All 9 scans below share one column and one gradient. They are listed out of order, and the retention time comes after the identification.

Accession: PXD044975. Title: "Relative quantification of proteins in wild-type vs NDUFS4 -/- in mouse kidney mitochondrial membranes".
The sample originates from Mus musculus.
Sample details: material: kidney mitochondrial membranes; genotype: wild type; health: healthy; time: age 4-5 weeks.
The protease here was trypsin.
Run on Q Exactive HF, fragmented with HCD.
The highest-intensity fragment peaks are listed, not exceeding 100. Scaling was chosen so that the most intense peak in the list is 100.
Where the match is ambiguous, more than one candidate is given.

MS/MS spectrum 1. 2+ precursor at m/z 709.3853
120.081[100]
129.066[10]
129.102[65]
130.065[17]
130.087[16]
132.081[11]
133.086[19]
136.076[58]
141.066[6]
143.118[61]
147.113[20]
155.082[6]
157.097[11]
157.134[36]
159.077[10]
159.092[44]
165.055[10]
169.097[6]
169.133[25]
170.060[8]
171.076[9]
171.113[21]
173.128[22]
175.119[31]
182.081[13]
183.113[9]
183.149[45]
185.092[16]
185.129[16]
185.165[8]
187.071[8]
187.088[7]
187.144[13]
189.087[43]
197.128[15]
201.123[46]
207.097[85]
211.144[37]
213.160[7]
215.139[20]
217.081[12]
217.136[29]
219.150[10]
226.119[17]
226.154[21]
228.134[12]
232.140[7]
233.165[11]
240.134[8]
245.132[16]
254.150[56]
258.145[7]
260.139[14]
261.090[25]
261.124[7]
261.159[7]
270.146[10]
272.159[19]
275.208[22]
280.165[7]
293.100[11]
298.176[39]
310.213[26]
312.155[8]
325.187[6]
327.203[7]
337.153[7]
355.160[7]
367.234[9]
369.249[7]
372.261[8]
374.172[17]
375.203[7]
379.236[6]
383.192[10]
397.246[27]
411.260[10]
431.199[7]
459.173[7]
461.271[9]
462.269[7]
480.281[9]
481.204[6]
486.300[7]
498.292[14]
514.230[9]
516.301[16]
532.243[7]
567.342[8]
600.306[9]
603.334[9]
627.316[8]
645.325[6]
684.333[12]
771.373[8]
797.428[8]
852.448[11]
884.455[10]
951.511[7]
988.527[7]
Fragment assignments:
| m/z | ion |
|---|---|
| 141.066 | b2-18 |
| 159.077 | b2 |
| 189.087 | y2-18 |
| 207.097 | y2 |
| 254.150 | b3-18 |
| 272.159 | b3 |
| 498.292 | y5-18 |
| 514.230 | b5-18 |
| 516.301 | y5 |
| 532.243 | b5 |
| 603.334 | y6 |
| 627.316 | b6-18 |
| 645.325 | b6 |
| 684.333 | b7-18 |
| 797.428 | b8-18 |
| 884.455 | b9-18 |
Best match: GTLMELGISPIVTS - 0.99
Retention time: 60.2 min

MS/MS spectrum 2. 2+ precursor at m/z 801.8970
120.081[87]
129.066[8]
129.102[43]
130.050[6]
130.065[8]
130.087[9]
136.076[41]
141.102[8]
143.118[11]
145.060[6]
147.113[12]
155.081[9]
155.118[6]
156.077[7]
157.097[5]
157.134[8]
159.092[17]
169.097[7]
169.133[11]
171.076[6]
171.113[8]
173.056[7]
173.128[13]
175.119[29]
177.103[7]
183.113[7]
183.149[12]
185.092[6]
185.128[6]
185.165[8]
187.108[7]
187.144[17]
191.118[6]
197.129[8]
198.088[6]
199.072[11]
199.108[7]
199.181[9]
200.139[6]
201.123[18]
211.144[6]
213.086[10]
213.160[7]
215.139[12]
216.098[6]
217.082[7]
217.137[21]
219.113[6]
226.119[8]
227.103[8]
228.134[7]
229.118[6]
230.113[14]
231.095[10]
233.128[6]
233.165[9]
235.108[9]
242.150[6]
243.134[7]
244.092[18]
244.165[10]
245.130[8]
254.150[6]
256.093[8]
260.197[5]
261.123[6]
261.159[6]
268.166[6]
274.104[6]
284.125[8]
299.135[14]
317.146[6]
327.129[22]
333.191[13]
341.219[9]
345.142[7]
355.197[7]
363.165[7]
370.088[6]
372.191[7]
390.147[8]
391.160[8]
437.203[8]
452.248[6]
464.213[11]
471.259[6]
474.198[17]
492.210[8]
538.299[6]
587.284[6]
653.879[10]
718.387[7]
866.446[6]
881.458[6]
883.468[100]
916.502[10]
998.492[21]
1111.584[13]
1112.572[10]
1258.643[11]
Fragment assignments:
| m/z | ion |
|---|---|
| 120.081 | Imm-F |
| 136.076 | Imm-Y |
| 175.119 | y1 |
| 199.072 | b2-18 |
| 217.082 | b2 |
| 244.092 | int. N[Deamidated]GA |
| 256.093 | b3-18 |
| 274.104 | b3 |
| 317.146 | a4 |
| 327.129 | b4-18 |
| 345.142 | b4 |
| 391.160 | int. N[Deamidated]GAF |
| 464.213 | a5 |
| 474.198 | b5-18 |
| 492.210 | b5 |
| 538.299 | y4 |
| 587.284 | b6-18 |
| 866.446 | y7-17 |
| 883.468 | y7 |
| 998.492 | y8 |
| 1111.584 | y9 |
| 1258.643 | y10 |
Best match: TN[Deamidated]GAFIDPTFYLSR - 0.95
Retention time: 56.3 min

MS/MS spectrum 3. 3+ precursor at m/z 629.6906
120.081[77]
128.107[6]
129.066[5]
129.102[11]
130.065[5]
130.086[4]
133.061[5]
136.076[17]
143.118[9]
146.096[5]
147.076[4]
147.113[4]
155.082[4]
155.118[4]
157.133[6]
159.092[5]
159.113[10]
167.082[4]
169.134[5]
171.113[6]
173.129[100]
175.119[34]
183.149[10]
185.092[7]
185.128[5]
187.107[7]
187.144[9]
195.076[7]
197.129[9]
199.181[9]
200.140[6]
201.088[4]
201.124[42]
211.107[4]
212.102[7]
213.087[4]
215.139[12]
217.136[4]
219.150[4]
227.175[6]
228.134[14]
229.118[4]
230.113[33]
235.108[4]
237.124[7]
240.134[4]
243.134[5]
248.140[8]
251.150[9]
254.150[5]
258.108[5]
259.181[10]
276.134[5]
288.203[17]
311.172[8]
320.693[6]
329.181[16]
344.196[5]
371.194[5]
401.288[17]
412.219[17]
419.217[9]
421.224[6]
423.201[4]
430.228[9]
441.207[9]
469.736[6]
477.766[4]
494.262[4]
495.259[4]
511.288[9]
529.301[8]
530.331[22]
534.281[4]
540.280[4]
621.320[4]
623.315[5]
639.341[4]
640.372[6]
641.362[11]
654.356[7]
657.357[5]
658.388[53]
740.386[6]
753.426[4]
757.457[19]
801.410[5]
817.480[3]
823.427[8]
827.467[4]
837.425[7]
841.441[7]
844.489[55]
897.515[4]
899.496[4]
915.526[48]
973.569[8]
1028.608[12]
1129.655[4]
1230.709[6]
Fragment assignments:
| m/z | ion |
|---|---|
| 157.133 | int. LA-28 |
| 159.113 | int. SV-28 |
| 173.129 | a2 |
| 175.119 | y1 |
| 185.128 | int. LA |
| 187.107 | int. SV |
| 187.144 | int. TL-28 |
| 197.129 | int. TL-18 |
| 199.181 | int. LL-28 |
| 200.140 | int. QV-28 |
| 201.124 | b2 |
| 212.102 | int. TQ-18 |
| 215.139 | int. TL |
| 227.175 | int. LL |
| 228.134 | int. QV |
| 230.113 | int. TQ |
| 243.134 | int. EL |
| 258.108 | int. QE |
| 288.203 | y2 |
| 311.172 | int. VTQ-18 |
| 320.693 | y5-18^2+ |
| 329.181 | int. VTQ |
| 371.194 | int. QEL |
| 401.288 | y3 |
| 412.219 | b4-18 |
| 430.228 | b4 |
| 511.288 | b5-18 |
| 529.301 | b5 |
| 530.331 | y4 |
| 639.341 | b6-18 |
| 640.372 | y5-18 |
| 641.362 | y5-17 |
| 657.357 | b6 |
| 658.388 | y5 |
| 757.457 | y6 |
| 827.467 | y7-17 |
| 841.441 | b8-18 |
| 844.489 | y7 |
| 897.515 | y8-18 |
| 915.526 | y8 |
| 1028.608 | y9 |
| 1129.655 | y10 |
| 1230.709 | y11 |
Best match: TVTQVQTTLASVQELLR - 0.95
Retention time: 61.1 min

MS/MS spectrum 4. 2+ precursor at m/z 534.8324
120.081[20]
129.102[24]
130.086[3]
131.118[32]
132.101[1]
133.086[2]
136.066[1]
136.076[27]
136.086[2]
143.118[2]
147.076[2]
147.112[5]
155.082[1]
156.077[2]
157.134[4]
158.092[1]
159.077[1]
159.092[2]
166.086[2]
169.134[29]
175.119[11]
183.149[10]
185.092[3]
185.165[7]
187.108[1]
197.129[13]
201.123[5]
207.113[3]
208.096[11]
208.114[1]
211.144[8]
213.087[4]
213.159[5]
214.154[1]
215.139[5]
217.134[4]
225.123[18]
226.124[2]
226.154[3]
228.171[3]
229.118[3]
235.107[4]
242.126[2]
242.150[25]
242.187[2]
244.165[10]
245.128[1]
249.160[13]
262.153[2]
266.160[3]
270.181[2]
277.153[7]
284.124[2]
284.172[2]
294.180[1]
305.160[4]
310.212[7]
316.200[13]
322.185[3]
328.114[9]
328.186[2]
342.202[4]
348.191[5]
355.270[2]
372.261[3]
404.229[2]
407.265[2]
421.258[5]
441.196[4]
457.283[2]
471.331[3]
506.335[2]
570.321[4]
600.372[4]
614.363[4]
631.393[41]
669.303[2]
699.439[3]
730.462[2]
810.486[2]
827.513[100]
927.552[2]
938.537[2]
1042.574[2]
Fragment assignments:
| m/z | ion |
|---|---|
| 120.081 | Imm-F |
| 158.092 | y1-17 |
| 169.134 | int. PV-28 |
| 175.119 | y1 |
| 183.149 | int. PI-28 |
| 185.165 | int. IV-28 |
| 197.129 | int. PV |
| 211.144 | int. PI |
| 213.159 | int. IV |
| 214.154 | a2 |
| 225.123 | b2-17 |
| 242.150 | b2 |
| 294.180 | int. PVP |
| 305.160 | y2-17 |
| 310.212 | int. VPI |
| 316.200 | y5^2+ |
| 322.185 | y2 |
| 404.229 | y3-17 |
| 407.265 | int. PVPI |
| 421.258 | y3 |
| 457.283 | int. PIVF |
| 506.335 | int. PVPIV |
| 614.363 | y5-17 |
| 631.393 | y5 |
| 730.462 | y6 |
| 810.486 | y7-17 |
| 827.513 | y7 |
| 938.537 | y8-17 |
Best match: LQPVPIVFR - 0.99
Retention time: 42.6 min

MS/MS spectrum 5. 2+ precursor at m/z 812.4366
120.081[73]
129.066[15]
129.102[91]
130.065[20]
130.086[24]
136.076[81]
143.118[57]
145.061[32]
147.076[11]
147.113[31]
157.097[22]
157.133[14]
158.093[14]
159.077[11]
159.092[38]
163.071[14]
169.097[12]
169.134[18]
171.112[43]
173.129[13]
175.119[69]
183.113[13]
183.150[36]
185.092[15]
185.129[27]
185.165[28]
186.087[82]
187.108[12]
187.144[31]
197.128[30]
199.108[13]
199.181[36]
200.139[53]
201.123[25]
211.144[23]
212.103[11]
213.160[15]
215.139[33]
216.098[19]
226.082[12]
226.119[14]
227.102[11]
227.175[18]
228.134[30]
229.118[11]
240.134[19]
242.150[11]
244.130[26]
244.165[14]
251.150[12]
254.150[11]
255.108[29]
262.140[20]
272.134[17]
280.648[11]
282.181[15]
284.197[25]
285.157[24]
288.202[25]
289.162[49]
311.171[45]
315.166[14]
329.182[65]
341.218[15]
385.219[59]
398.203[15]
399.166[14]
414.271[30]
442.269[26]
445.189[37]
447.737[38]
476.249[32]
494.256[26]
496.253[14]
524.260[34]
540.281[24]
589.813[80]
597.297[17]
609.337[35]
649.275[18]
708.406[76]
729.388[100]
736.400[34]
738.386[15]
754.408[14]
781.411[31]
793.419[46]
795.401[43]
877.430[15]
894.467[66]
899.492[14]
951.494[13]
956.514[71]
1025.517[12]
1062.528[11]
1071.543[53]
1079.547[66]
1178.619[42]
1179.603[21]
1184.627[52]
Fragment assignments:
| m/z | ion |
|---|---|
| 145.061 | y2-18 |
| 163.071 | y2 |
| 183.150 | a2 |
| 211.144 | b2 |
| 244.130 | y3-18 |
| 262.140 | y3 |
| 282.181 | b3 |
| 315.166 | y4-18 |
| 609.337 | b7 |
| 795.401 | b9 |
| 894.467 | b10 |
| 951.494 | b11 |
| 1062.528 | b12-17 |
| 1079.547 | b12 |
| 1178.619 | b13 |
Best match: LPAVGGNEGVGQVIAVGS - 0.99
Retention time: 47.4 min

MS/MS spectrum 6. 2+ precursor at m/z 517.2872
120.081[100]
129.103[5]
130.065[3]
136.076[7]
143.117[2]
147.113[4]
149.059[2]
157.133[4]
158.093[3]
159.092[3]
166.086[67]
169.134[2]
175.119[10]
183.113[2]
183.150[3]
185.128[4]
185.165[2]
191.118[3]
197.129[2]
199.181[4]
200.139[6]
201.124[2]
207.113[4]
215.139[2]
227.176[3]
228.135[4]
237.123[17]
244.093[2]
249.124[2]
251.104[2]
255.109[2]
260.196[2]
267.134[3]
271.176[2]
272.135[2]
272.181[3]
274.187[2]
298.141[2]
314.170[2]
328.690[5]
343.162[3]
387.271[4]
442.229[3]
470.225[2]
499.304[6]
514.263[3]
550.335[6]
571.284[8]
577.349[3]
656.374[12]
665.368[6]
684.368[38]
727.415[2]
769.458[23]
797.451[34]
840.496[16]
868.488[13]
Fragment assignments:
| m/z | ion |
|---|---|
| 120.081 | Imm-F |
| 157.133 | int. LA-28 |
| 166.086 | y1 |
| 185.128 | int. LA |
| 199.181 | int. LL-28 |
| 227.176 | int. LL |
| 237.123 | y2 |
| 249.124 | b4-17^2+ |
| 255.109 | b2-17 |
| 272.135 | b2 |
| 514.263 | b4 |
| 571.284 | b5 |
| 656.374 | a6 |
| 684.368 | b6 |
| 769.458 | a7 |
| 797.451 | b7 |
| 840.496 | a8 |
| 868.488 | b8 |
Best match: DRLEGLLAF - 0.99
Retention time: 54.5 min

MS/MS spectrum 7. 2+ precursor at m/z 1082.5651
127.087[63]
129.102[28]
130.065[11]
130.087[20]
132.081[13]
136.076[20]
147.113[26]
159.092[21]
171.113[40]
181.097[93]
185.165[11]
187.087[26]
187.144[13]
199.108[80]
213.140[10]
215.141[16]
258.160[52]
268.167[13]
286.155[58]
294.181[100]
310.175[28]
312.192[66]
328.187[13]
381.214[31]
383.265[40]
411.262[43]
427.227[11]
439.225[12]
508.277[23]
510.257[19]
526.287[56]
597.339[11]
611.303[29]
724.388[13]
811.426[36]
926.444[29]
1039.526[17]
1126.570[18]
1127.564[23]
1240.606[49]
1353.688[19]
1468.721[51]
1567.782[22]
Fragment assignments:
| m/z | ion |
|---|---|
| 129.102 | y1-18 |
| 130.087 | y1-17 |
| 136.076 | Imm-Y |
| 147.113 | y1 |
| 159.092 | Imm-W |
| 171.113 | int. PT-28 |
| 181.097 | int. PT-18 |
| 187.144 | int. TL-28 |
| 199.108 | int. PT |
| 215.141 | int. TL |
| 258.160 | a2 |
| 286.155 | b2 |
| 294.181 | int. PTL-18 |
| 310.175 | y2 |
| 312.192 | int. PTL |
| 328.187 | int. LVD |
| 381.214 | y3 |
| 411.262 | int. PTLV |
| 510.257 | y4 |
| 526.287 | int. PTLVD |
| 597.339 | b5 |
| 611.303 | y5 |
| 724.388 | y6 |
| 811.426 | b7 |
| 926.444 | y8 |
| 1039.526 | y9 |
| 1126.570 | y10 |
| 1127.564 | y10 isotope |
| 1240.606 | y11 |
| 1353.688 | b12 |
| 1468.721 | y13 |
| 1567.782 | y14 |
Best match: VWPTLVDINSLDSLTEAYK - 0.99
Retention time: 67.7 min

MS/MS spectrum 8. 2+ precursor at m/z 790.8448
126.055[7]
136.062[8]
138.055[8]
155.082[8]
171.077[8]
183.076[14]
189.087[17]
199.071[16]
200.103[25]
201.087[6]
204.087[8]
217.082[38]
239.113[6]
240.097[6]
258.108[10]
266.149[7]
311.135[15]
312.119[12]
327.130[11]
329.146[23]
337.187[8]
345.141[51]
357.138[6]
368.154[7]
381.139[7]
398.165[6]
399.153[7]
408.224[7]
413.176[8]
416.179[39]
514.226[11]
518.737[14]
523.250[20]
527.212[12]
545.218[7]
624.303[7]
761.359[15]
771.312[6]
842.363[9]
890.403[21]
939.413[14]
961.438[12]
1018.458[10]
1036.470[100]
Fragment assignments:
| m/z | ion |
|---|---|
| 183.076 | int. AE-18 |
| 189.087 | a2 |
| 199.071 | b2-18 |
| 200.103 | int. QA |
| 201.087 | int. AE |
| 217.082 | b2 |
| 239.113 | int. TH |
| 258.108 | y3-18 |
| 266.149 | int. PPA |
| 311.135 | int. EQA-18 |
| 327.130 | b3-18 |
| 329.146 | int. EQA |
| 337.187 | int. PPAA |
| 345.141 | b3 |
| 368.154 | int. THE |
| 398.165 | b4-18 |
| 399.153 | b4-17 |
| 408.224 | int. PPAAA |
| 413.176 | y4 |
| 416.179 | b4 |
| 514.226 | y5 |
| 518.737 | y11^2+ |
| 523.250 | int. PPAAAD |
| 527.212 | b5-18 |
| 545.218 | b5 |
| 842.363 | y9 |
| 939.413 | y10 |
| 1018.458 | y11-18 |
| 1036.470 | y11 |
Best match: SEQAEPPAAADTHEAG - 0.99
Retention time: 17.2 min

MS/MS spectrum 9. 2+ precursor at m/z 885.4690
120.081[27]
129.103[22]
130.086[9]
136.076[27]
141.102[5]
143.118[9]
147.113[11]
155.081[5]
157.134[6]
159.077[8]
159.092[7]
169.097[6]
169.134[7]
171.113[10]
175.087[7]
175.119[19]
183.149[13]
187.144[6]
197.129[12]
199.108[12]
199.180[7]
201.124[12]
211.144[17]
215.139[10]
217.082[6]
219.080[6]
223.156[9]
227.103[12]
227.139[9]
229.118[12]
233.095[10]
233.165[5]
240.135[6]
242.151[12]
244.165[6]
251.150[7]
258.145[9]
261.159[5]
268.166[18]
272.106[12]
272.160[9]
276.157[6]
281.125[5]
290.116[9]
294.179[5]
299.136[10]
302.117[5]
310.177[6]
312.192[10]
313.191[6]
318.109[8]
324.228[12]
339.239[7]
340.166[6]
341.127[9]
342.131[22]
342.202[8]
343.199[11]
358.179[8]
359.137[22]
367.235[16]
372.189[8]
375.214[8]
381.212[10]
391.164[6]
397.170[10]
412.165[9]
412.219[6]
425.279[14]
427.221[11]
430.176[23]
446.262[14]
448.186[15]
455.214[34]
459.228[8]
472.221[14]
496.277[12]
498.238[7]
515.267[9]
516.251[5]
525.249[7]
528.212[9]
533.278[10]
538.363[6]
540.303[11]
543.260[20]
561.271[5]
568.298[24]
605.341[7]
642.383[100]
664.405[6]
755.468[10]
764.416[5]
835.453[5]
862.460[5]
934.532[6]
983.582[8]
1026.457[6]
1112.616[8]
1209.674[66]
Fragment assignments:
| m/z | ion |
|---|---|
| 129.103 | y1-18 |
| 130.086 | y1-17 |
| 147.113 | y1 |
| 159.077 | b2 |
| 258.145 | y2-18 |
| 268.166 | int. GIP |
| 272.106 | b3-18 |
| 272.160 | int. TGI |
| 276.157 | y2 |
| 290.116 | b3 |
| 324.228 | int. IIP |
| 342.131 | int. PED |
| 342.202 | int. DII |
| 367.235 | int. PVAV |
| 391.164 | b4 |
| 430.176 | b5-18 |
| 446.262 | y4 |
| 448.186 | b5 |
| 455.214 | int. IPED |
| 496.277 | int. PVAVE |
| 533.278 | a6 |
| 543.260 | b6-18 |
| 561.271 | b6 |
| 568.298 | int. PEDII |
| 605.341 | y11^2+ |
| 642.383 | y6 |
| 755.468 | y7 |
| 983.582 | y9 |
| 1112.616 | y10 |
| 1209.674 | y11 |
Best match: ASMTGIPEDIIPVAVEK - 0.99
Retention time: 51.8 min